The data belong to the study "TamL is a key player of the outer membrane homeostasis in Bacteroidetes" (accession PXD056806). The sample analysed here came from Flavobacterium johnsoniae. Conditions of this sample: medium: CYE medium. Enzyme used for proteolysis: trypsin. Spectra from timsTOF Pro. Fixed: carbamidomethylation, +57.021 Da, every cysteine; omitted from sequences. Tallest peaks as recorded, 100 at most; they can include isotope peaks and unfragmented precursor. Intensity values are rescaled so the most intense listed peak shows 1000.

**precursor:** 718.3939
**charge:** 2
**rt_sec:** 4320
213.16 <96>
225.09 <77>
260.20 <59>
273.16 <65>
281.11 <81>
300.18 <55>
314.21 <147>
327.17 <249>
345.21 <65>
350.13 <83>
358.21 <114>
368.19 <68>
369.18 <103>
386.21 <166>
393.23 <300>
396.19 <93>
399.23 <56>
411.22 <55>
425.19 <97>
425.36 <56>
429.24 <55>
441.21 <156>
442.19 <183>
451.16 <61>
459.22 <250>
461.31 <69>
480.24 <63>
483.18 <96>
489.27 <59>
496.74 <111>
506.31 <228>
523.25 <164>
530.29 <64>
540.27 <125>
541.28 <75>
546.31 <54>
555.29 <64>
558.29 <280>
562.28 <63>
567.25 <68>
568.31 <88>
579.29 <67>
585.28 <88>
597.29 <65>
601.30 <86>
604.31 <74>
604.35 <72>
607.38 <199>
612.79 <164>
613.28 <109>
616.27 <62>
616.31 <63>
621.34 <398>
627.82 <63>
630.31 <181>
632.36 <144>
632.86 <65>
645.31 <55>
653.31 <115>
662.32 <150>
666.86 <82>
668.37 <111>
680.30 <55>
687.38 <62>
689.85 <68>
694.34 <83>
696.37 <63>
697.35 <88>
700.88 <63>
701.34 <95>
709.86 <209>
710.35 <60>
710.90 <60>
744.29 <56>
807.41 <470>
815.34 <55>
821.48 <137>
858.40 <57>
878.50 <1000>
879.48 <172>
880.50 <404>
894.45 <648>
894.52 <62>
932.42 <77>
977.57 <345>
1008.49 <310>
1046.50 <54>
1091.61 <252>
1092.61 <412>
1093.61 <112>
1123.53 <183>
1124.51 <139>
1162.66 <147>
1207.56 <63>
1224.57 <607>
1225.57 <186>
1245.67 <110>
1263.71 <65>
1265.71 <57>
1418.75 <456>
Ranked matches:
1. TATANVGVDFSILK: 99%
Modified residues: none
Share of listed intensity explained: 29%
Cleavages seen: 8 of 13
Taxon: Flavobacterium johnsoniae
Measured neutral mass: 1434.773 Da
Peak labels: 260.20: y2; 327.17: b4-H2O; 350.13: int DFS; 441.21: b5-H2O; 442.19: b5-NH3; 459.22: b5; 540.27: b6-H2O; 546.31: y10++; 558.29: b6; 597.29: b7-H2O; 607.38: y5; 632.36: y12++; 632.86: y12++ isotope; 696.37: b8-H2O; 697.35: b8-NH3; 821.48: y7; 878.50: y8; 977.57: y9; 1046.50: b11-NH3; 1091.61: y10; 1162.66: y11; 1245.67: y12-H2O; 1263.71: y12
Likely interfering peptide: LVTDNSWDIAFR [z=2] - 506.31: y4; 621.34: y5; 630.31: b6; 807.41: y6; 894.45: y7; 1008.49: y8; 1224.57: y10